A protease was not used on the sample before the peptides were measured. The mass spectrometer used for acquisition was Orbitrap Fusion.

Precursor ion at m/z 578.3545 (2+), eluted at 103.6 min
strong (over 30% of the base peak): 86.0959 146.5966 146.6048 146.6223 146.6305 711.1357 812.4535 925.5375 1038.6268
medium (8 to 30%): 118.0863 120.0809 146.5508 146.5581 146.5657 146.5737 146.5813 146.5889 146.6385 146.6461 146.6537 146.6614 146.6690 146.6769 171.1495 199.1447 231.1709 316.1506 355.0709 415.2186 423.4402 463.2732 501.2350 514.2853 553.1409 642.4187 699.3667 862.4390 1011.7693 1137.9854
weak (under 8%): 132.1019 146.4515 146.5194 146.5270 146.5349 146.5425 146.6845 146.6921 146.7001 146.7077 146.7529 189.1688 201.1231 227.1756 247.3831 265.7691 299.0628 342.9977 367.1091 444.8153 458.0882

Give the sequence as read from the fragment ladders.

With m/z 578.3545 and charge 2+, the precursor has a neutral mass of 1154.694 Da.

From a start of water plus a proton (19.018), the y ions read from the C-terminal end:
y1 118.0863: +99.0685 = V
y2 231.1709: +113.0846 = L/I
y 642.4187: +411.2478 = an unassigned stretch
Gap between the last y ion and the whole peptide (MH+): 513.28 = an unassigned stretch

b series from the N-terminal end, starting value H+ (1.007):
b2 199.1447: +198.1374 = tentatively V + V
b4 415.2186: +216.0739 = a gap that fits C + L/I, or D + T, or E + S (order open)
b5 514.2853: +99.0667 = V
b7 699.3667: +185.0814 = a gap that fits A + N, or G + Q (order open)
b8 812.4535: +113.0868 = L/I
b9 925.5375: +113.0840 = L/I
b10 1038.6268: +113.0893 = L/I
Taking water and the last b ion from MH+ leaves 99.06 = V

Sequence with mass gaps: {198.1374}{216.0739}V{185.0814}LLLV. Read L as L or I.

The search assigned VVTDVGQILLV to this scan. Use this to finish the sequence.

198.1374 Da is VV, whose residues add up to 198.137.
216.0739 Da is TD, whose residues add up to 216.075.
185.0814 Da is GQ, whose residues add up to 185.080.
Total: 1154.691 Da calculated, 1154.694 Da from the precursor.

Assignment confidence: high
Assigned peaks: 118.0863 (y(1)+); 231.1709 (y(2)+); 642.4187 (y(6)+); 199.1447 (b(2)+); 415.2186 (b(4)+); 514.2853 (b(5)+); 699.3667 (b(7)+); 812.4535 (b(8)+); 925.5375 (b(9)+); 1038.6268 (b(10)+); 171.1495 (a(2)+); 316.1506 (int VTD); 86.0959 (imm. L/I)